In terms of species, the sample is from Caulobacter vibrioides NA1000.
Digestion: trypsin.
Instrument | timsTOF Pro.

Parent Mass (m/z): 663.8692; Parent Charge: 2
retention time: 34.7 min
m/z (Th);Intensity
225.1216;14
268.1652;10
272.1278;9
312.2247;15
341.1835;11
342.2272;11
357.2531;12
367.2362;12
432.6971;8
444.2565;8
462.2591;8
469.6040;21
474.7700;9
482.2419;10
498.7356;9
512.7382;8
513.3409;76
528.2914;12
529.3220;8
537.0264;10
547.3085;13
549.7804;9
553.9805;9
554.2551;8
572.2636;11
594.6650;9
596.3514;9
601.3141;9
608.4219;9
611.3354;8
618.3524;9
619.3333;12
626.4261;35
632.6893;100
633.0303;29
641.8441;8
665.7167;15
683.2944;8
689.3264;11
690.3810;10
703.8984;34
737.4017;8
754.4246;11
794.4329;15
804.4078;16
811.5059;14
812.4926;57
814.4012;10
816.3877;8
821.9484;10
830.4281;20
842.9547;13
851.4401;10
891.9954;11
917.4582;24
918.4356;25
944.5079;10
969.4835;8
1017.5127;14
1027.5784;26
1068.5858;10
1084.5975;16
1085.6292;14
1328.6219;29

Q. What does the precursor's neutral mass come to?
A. Neutral mass = 2 × (m/z − 1.00728) = 1325.724 Da.

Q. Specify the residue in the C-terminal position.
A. Lysine, i.e. K.

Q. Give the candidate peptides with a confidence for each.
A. ELGSQGQ[+0.9840]IPGLVK - strong, 85% or ELGSQ[+0.9840]GQIPGLVK - very weak, 15%

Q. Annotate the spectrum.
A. b2-H2O at 225.1216; internal IPG at 268.1652; internal PGLV at 367.2362; y9-NH3++ at 462.2591; y5 at 513.3409; b6-H2O at 554.2551; b6 at 572.2636; y6 at 626.4261; b7-H2O at 683.2944; y8 at 812.4926; b8 at 814.4012; y10 at 1027.5784; y11 at 1084.5975

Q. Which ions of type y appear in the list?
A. y5, y6, y8, y10 and y11.